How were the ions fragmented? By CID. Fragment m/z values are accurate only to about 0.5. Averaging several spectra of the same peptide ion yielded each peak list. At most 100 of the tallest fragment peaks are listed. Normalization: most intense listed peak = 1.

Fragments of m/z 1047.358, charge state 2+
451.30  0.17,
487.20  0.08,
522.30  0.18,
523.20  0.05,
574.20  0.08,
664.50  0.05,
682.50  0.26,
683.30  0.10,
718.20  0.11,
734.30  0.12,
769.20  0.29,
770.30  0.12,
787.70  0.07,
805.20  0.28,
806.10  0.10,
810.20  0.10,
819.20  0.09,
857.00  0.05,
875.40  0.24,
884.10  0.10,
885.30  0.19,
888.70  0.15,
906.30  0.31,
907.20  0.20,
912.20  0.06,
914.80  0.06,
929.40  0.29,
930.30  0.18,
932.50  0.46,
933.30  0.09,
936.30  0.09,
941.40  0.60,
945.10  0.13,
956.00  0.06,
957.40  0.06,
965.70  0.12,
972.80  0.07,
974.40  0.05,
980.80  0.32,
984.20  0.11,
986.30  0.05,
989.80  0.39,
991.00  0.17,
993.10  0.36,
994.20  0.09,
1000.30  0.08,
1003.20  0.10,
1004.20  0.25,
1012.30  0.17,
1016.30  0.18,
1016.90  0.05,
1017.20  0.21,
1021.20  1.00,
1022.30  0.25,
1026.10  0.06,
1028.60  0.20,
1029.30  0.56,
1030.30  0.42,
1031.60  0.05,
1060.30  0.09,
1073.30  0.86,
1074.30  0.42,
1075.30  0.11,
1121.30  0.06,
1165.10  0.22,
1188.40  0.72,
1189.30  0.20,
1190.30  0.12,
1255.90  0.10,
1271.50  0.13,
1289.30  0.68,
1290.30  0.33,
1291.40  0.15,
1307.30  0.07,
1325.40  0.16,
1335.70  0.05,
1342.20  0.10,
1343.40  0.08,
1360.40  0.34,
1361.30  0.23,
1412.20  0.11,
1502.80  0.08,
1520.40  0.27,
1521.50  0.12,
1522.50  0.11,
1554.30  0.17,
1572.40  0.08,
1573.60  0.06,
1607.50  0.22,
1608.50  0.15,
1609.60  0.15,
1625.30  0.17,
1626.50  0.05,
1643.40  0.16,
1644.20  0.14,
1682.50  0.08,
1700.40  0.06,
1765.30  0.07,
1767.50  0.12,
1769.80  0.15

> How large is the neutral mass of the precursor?
2092.701 Da, i.e. (m/z − 1.00728) × 2.

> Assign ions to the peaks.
[(451.30, "y(4)"), (522.30, "y(5)"), (769.20, "y(7)"), (929.40, "y(8)"), (1016.30, "y(9)"), (1073.30, "y(10)"), (1188.40, "y(11)"), (1289.30, "y(12)"), (1360.40, "y(13)"), (1520.40, "y(14)"), (1607.50, "y(15)"), (1767.50, "y(16)"), (941.40, "y(17)^2+"), (989.80, "y(18)^2+"), (487.20, "b(4)"), (574.20, "b(5)"), (734.30, "b(6)"), (805.20, "b(7)"), (906.30, "b(8)"), (1021.20, "b(9)"), (1325.40, "b(12)"), (1412.20, "b(13)"), (1572.40, "b(14)"), (1643.40, "b(15)"), (1700.40, "b(16)"), (912.20, "y(8)-17"), (1003.20, "b(9)-18"), (1004.20, "b(9)-17"), (1060.30, "b(10)-18"), (1307.30, "b(12)-18"), (1554.30, "b(14)-18"), (1625.30, "b(15)-18"), (1682.50, "b(16)-18"), (523.20, "y(5) M+1"), (770.30, "y(7) M+1"), (806.10, "b(7) M+1"), (907.20, "b(8) M+1"), (930.30, "y(8) M+1"), (1022.30, "b(9) M+1"), (1074.30, "y(10) M+1"), (1189.30, "y(11) M+1"), (1290.30, "y(12) M+1"), (1361.30, "y(13) M+1"), (1521.50, "y(14) M+1"), (1573.60, "b(14) M+1"), (1608.50, "y(15) M+1")]

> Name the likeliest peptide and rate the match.
DPNC[+57.0215]SC[+57.0215]ATDGSC[+57.0215]SC[+57.0215]AGSC[+57.0215]K
Chance of being right: 99%

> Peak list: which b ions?
b4, b5, b6, b7, b8, b9, b12, b13, b14, b15 and b16.

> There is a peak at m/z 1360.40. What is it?
The signal at m/z 1360.40 corresponds to y(13), namely the last 13 residues (ATDGSCSCAGSCK), charge 1+.

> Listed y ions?
y4, y5, y7, y8, y9, y10, y11, y12, y13, y14, y15, y16, y17 and y18.